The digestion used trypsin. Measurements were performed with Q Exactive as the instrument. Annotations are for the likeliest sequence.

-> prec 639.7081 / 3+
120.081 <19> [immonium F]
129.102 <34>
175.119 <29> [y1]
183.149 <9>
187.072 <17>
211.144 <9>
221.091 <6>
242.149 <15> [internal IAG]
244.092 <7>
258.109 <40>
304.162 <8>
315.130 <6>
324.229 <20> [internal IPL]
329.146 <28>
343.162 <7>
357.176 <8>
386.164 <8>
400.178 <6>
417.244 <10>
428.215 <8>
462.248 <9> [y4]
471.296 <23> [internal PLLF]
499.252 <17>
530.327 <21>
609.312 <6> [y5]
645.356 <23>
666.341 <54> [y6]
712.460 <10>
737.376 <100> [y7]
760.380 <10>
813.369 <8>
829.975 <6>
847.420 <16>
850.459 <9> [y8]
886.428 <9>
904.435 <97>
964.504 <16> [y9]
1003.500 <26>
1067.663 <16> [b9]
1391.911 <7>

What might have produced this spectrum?
  KIPLLFLQNIAGFMVGR (confidence 0.99)
Likely interfering peptide: ADAAVAAGADVVGSDDLIER, charge 3, m/z 638.98; its peaks: b2 187.072, b3 258.109, y2 304.162, b4 329.146, y3 417.244, b5 428.215, b6 499.252, y4 530.327, y5 645.356, y6 760.380, b10 813.369, y7 847.420, y8 904.435, y9 1003.500